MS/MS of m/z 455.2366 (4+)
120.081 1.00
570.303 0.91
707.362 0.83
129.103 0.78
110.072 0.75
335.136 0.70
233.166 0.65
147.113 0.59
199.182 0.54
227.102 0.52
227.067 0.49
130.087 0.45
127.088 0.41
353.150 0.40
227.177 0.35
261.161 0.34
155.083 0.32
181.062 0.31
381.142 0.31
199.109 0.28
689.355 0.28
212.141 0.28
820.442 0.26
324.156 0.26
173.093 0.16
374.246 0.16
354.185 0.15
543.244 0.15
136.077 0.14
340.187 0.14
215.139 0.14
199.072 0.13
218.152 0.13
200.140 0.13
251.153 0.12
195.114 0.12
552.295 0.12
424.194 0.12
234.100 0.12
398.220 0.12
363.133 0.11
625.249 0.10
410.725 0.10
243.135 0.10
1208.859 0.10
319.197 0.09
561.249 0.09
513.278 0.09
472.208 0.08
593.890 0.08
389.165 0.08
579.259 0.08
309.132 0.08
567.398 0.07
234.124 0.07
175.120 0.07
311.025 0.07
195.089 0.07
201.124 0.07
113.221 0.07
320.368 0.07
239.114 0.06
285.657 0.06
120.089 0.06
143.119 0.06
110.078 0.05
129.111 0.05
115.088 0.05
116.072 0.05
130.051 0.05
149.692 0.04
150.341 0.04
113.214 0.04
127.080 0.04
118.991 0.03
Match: EDGPPELLFIHGGHTAK
Match confidence: near certain, 99%
Modified residues: none; Molecular formula: C82H124N22O25; Intensity explained: 76%
Ions assigned: y1 at 147.113; y2 at 218.152; y3 at 319.197; y5 at 513.278; y6 at 570.303; y6^2+ at 285.657; y7 at 707.362; y7^2+ at 354.185; y8 at 820.442; y8^2+ at 410.725; b6 at 625.249; y1-H2O at 129.103; y1-NH3 at 130.087; y2-H2O at 200.140; y2-NH3 at 201.124; y6-H2O at 552.295; y7-H2O at 689.355; b2-H2O at 227.067; b4-H2O at 381.142; int(GP-CO) at 127.088; int(GP) at 155.083; int(TA) at 173.093; int(HG) at 195.089; int(PP) at 195.114; int(PE-CO) at 199.109; int(LL-CO) at 199.182; int(EL-CO) at 215.139; int(PE) at 227.102; int(LL) at 227.177; int(LF-CO) at 233.166; int(HT) at 239.114; int(EL) at 243.135; int(IH) at 251.153; int(LF) at 261.161; int(PPE) at 324.156; int(PEL) at 340.187; int(LLF) at 374.246; int(FIH) at 398.220; imm(H) at 110.072; imm(F) at 120.081

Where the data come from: Material from Homo sapiens was analysed. Precursor fragmentation: HCD.